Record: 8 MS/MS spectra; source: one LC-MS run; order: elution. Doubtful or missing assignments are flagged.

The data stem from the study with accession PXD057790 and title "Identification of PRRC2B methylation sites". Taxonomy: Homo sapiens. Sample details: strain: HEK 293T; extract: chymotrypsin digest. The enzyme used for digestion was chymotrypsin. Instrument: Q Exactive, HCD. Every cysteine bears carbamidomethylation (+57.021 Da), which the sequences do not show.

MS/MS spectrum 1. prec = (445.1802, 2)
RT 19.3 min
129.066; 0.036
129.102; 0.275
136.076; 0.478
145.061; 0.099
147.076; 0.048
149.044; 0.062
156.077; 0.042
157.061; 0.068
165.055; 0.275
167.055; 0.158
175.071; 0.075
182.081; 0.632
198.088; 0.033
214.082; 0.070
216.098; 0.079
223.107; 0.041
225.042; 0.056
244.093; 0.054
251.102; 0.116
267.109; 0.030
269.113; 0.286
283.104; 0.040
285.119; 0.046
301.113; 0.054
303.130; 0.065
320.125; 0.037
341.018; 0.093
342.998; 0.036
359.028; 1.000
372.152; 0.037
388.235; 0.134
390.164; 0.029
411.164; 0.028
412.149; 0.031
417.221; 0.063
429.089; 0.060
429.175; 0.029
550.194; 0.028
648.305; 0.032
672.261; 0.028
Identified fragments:
182.081	y1
269.113	y2
145.061	b2
251.102	y2-H2O
214.082	b3-H2O
301.113	b4-H2O
429.175	b5-H2O
285.119	SSQ-H2O internal
303.130	SSQ internal
390.164	SSSQ internal
136.076	immonium Y
Putative IDs:
* GSSSQSSSY (confidence 0.60)
* GSSAGSSSSY (confidence 0.10)
More than one peptide fits the precursor and some of the fragments.

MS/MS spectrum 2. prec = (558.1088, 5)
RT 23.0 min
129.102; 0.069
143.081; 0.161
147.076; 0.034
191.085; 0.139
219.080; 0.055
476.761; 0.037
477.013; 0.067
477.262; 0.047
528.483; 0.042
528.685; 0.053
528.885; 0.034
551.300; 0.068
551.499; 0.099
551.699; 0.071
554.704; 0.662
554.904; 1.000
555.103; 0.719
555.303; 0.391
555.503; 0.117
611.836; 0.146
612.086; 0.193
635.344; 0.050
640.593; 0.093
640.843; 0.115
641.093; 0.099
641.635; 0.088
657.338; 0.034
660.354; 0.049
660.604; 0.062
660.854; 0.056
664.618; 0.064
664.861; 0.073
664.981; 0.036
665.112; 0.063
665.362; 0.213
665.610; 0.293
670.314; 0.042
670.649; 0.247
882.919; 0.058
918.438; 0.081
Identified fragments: no ion series assigned
Putative IDs: not identified

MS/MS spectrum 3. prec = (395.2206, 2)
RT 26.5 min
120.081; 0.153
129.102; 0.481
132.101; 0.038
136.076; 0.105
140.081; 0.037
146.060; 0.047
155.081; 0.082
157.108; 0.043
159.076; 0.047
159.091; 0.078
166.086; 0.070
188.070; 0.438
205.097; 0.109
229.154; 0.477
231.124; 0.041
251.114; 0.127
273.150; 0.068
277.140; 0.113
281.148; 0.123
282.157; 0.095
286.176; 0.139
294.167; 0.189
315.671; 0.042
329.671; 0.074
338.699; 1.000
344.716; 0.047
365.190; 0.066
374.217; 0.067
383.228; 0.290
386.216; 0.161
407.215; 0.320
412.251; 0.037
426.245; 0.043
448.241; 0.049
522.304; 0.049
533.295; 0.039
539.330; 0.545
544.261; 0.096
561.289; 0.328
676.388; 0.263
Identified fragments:
132.101	y1
229.154	y2
286.176	y3
383.228	y4
407.215	b3
561.289	b5
281.148	b5^2
329.671	b6^2
544.261	b5-NH3
386.216	precursor-H2O^2
120.081	immonium F
Putative IDs:
* MKFPGPL (confidence 0.65)

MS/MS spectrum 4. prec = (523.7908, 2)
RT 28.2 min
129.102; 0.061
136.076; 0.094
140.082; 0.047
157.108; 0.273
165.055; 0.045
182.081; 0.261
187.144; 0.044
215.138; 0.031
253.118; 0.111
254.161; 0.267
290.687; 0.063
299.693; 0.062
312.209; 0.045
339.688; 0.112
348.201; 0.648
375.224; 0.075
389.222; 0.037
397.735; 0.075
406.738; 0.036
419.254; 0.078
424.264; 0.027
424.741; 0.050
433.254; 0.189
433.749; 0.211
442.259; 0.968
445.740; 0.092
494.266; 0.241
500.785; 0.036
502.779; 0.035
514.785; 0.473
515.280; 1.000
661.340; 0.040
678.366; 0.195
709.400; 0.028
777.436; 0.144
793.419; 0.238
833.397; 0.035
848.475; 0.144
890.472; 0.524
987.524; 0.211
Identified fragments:
182.081	y1
253.118	y2
793.419	y7
890.472	y8
445.740	y8^2
254.161	b2
424.264	b4
290.687	b5^2
348.201	b6^2
397.735	b7^2
433.254	b8^2
678.366	b6-NH3
339.688	b6-NH3^2
777.436	b7-NH3
389.222	b7-NH3^2
848.475	b8-NH3
424.741	b8-NH3^2
514.785	precursor-H2O^2
515.280	precursor-NH3^2
136.076	immonium Y
Putative IDs:
* RPGLRDVAY (confidence 0.98)

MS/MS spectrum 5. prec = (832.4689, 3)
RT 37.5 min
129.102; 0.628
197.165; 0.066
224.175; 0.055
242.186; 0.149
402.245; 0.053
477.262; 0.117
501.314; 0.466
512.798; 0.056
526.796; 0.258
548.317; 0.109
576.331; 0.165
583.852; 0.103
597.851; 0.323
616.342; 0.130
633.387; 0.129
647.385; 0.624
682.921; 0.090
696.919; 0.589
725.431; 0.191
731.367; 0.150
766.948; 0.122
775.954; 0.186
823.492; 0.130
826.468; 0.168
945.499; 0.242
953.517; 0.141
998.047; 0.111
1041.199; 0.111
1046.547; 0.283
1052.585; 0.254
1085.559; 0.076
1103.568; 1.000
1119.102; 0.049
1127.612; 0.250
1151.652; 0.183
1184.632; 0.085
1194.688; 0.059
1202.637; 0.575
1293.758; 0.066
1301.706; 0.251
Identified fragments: no ion series assigned
Putative IDs: no peptide assigned

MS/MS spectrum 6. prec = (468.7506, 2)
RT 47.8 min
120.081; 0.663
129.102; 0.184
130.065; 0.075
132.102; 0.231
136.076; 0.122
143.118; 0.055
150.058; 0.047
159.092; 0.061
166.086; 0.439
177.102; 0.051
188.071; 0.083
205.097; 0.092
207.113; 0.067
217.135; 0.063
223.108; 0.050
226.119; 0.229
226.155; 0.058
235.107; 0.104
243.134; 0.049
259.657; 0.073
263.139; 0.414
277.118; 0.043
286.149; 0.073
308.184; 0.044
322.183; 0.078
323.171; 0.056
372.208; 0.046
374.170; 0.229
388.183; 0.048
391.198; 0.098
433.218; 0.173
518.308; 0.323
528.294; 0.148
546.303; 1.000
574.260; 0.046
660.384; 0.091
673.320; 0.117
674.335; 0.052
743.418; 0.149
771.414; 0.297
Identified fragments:
166.086	y1
391.198	y3
286.149	b2
433.218	b3
546.303	b4
322.183	b5^2
771.414	b6
277.118	y2-NH3
374.170	y3-NH3
528.294	b4-H2O
518.308	a4
743.418	a6
226.119	PQ internal
120.081	immonium F
Putative IDs:
* ERFLPQF (confidence 0.85)

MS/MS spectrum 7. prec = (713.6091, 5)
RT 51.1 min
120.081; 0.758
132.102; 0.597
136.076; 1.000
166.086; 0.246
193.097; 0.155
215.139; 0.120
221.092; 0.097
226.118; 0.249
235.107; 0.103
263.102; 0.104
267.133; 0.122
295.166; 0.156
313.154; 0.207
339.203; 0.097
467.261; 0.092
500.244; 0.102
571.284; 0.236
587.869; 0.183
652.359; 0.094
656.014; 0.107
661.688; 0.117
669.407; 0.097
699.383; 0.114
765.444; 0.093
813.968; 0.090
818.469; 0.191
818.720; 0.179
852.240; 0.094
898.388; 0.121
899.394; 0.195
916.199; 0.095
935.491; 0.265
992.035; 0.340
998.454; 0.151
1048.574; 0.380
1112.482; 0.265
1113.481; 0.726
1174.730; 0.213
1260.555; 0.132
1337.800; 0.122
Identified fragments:
132.102	y1
295.166	y2
935.491	b16^2
992.035	b17^2
661.688	b17^3
1048.574	b18^2
699.383	b18^3
916.199	b24^3
215.139	a2
339.203	IPQ internal
467.261	PQLQ internal
136.076	immonium Y
Putative IDs:
* EITEQRKIDQKAVDSQILPKIKAIPQLQGYL (confidence 0.60)
Likely interfering peptide: RDLDAPDDVDFF (2+, m/z 712.82): y1 166.086, y2 313.154, b4 500.244, b5 571.284, b8 898.388, b10 1112.482

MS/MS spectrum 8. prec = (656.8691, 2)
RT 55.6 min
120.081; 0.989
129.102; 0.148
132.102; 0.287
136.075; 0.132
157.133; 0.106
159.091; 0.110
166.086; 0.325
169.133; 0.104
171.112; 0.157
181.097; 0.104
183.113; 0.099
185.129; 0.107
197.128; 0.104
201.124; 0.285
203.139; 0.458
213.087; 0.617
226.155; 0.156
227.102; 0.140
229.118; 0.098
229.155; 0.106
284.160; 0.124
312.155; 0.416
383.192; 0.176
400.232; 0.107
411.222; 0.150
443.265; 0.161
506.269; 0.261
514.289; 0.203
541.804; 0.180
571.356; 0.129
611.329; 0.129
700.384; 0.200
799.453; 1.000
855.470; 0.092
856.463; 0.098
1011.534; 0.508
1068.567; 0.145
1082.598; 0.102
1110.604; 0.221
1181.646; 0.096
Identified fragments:
132.102	y1
203.139	y2
514.289	y5
700.384	b6
799.453	b7
400.232	b7^2
1011.534	b9
506.269	b9^2
1110.604	b10
1181.646	b11
185.129	y2-H2O
169.133	PV-CO internal
171.112	VA internal
197.128	PV internal
213.087	PD internal
226.155	PK internal
312.155	VPD internal
383.192	PDVA internal
411.222	VPDV internal
443.265	PVFV internal
120.081	immonium F
Putative IDs:
* MPKPVFVPDVAL (confidence 0.90)